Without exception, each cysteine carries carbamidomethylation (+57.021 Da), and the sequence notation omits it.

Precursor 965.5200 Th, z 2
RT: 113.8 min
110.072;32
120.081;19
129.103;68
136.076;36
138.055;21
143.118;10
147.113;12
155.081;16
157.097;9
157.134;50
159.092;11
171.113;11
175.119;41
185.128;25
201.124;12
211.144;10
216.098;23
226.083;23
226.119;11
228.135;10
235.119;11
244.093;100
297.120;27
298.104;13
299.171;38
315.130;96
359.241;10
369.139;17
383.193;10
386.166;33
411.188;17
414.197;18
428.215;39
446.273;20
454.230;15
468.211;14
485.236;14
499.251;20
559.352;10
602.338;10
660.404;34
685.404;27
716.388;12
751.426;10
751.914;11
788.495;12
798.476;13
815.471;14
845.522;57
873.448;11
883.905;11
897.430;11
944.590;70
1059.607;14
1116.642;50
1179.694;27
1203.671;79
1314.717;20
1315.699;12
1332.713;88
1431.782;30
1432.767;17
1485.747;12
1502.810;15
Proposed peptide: AINEAVESGDVGKTLSALR
Assignment confidence: 99%
Alternative assignments: none found
Modifications: none
Error: +4.5 ppm
Share of listed intensity explained: 73%
Bonds covered: 16 of 18
Source protein: Ras GTPase-activating-like protein IQGAP1 (IQGAP1, P46940)
Position in protein: 629-647
Organism: Homo sapiens
Assigned peaks:
110.072;32 <unknown>
120.081;19 <unknown>
129.103;68 <internal VG-CO>
136.076;36 <unknown>
138.055;21 <unknown>
143.118;10 <internal AV-CO>
147.113;12 <unknown>
155.081;16 <unknown>
157.097;9 <internal VG>
157.134;50 <a2>
159.092;11 <unknown>
171.113;11 <internal AV>
175.119;41 <y1>
185.128;25 <b2>
201.124;12 <internal LS>
211.144;10 <unknown>
216.098;23 <internal NE-CO>
226.083;23 <internal NE-H2O>
226.119;11 <unknown>
228.135;10 <internal IN>
235.119;11 <unknown>
244.093;100 <internal NE>
297.120;27 <internal NEA-H2O>
298.104;13 <unknown>
299.171;38 <b3>
315.130;96 <internal NEA>
359.241;10 <y3>
369.139;17 <unknown>
383.193;10 <unknown>
386.166;33 <unknown>
411.188;17 <b4-NH3>
414.197;18 <internal NEAV>
428.215;39 <b4>
446.273;20 <y4>
454.230;15 <unknown>
468.211;14 <unknown>
485.236;14 <unknown>
499.251;20 <b5>
559.352;10 <y5>
602.338;10 <y12(2+)>
660.404;34 <y6>
685.404;27 <unknown>
716.388;12 <y14(2+)>
751.426;10 <unknown>
751.914;11 <y15(2+)>
788.495;12 <y7>
798.476;13 <unknown>
815.471;14 <unknown>
845.522;57 <y8>
873.448;11 <y17(2+)>
883.905;11 <unknown>
897.430;11 <unknown>
944.590;70 <y9>
1059.607;14 <y10>
1116.642;50 <y11>
1179.694;27 <unknown>
1203.671;79 <y12>
1314.717;20 <y13-H2O>
1315.699;12 <y13-NH3>
1332.713;88 <y13>
1431.782;30 <y14>
1432.767;17 <unknown>
1485.747;12 <unknown>
1502.810;15 <y15>

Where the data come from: The biological source of the sample is Homo sapiens. Sample conditions: material: primary fibroblasts; treatment: interleukin 1-beta; extract: cytoplasmic fraction; method: Q Exactive, data-dependent, label-free. Fragmentation by HCD.